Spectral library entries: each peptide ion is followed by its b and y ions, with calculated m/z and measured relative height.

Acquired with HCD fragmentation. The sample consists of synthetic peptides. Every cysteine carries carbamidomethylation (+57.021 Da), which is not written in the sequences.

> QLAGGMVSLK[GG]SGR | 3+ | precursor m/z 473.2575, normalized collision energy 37
175.119 11 y1
232.140 9 y2
242.150 8 b2
281.159 3 y4++
313.187 3 b3
319.172 51 y3
337.701 5 y5++
370.208 2 b4
381.217 4 y6++
427.230 4 b5
430.751 1 y7++
496.271 2 y8++
558.270 5 b6
561.310 63 y4
674.394 32 y5
761.426 100 y6
860.495 26 y7
991.535 2 y8
1048.557 1 y9
1105.578 2 y10

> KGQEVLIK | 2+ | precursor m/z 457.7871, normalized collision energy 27
147.113 93 y1
186.124 4 b2
260.197 44 y2
271.650 2 b5++
314.182 4 b3
328.192 3 b6++
373.281 17 y3
443.225 9 b4
472.349 9 y4
542.293 33 b5
601.392 8 y5
655.377 100 b6
729.451 9 y6
768.461 78 b7
786.472 80 y7

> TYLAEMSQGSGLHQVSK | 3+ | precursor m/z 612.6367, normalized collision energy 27
147.113 3 y1
234.145 11 y2
265.118 61 b2
333.213 5 y3
378.202 17 b3
449.239 3 b4
456.749 1 y9++
461.272 7 y4
520.778 2 y10++
564.294 14 y11++
578.282 1 b5
598.331 6 y5
629.814 24 y12++
694.335 31 y13++
729.854 74 y14++
768.436 6 y7
786.396 100 y15++
855.468 5 y8
867.928 3 y16++
912.490 16 y9
1040.548 3 y10
1127.580 10 y11
1258.621 2 y12

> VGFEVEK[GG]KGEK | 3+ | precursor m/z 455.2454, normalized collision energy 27
147.113 2 y1
157.097 5 b2
333.177 3 y3
352.208 1 y5++
416.730 1 y6++
433.208 2 b4
461.272 2 y4
466.264 8 y7++
530.785 10 y8++
604.320 27 y9++
632.830 100 y10++
703.410 3 y5
832.452 6 y6
931.521 5 y7
1060.563 2 y8

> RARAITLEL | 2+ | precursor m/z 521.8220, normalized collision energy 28
132.102 10 y1
228.146 3 b2
261.145 5 y2
284.688 5 b5++
335.211 10 b6++
374.229 7 y3
384.247 5 b3
391.753 15 b7++
455.284 1 b4
456.275 100 b8++
782.500 2 b7
815.499 2 y7
886.536 4 y8

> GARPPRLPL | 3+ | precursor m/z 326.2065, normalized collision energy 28
129.066 1 b2
229.155 6 y2
285.167 5 b3
318.190 100 b6++
346.726 1 y6++
374.732 29 b7++
382.220 1 b4
423.259 1 b8++
424.777 5 y7++
460.295 4 y8++
498.340 2 y4
595.393 4 y5
692.445 2 y6

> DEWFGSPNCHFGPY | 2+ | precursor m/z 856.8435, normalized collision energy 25
245.077 23 b2
279.134 25 y2
336.155 8 y3
431.156 92 b3
483.224 4 y4
496.208 5 y8++
539.724 3 y9++
568.235 2 y10++
578.225 20 b4
620.283 7 y5
635.246 14 b5
641.769 19 y11++
717.780 1 b12++
722.278 19 b6
734.809 48 y12++
780.313 7 y6
894.356 4 y7
991.409 100 y8
1078.441 29 y9
1135.463 94 y10
1230.463 2 b10
1282.531 38 y11
1377.532 2 b11
1434.553 3 b12

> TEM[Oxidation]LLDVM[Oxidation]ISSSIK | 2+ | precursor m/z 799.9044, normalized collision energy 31
147.113 14 y1
231.098 23 b2
260.197 7 y2
347.229 9 y3
378.133 66 b3
434.261 15 y4
491.217 27 b4
521.293 31 y5
604.301 9 b5
634.377 16 y6
684.859 4 y12++
719.328 6 b6
749.381 2 y13++
781.412 32 y7
880.481 31 y8
965.432 2 b8
995.508 100 y9
1078.516 2 b9
1108.592 70 y10
1221.676 31 y11
1368.711 7 y12

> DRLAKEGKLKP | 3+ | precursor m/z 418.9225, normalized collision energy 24
116.071 56 y1
271.687 9 y5++
357.201 9 b6++
449.759 9 b8++
456.257 12 b4
492.316 3 y9++
506.301 24 b9++
542.366 9 y5
570.348 100 b10++
584.352 9 b5
671.409 3 y6
713.394 3 b6
1011.595 3 b9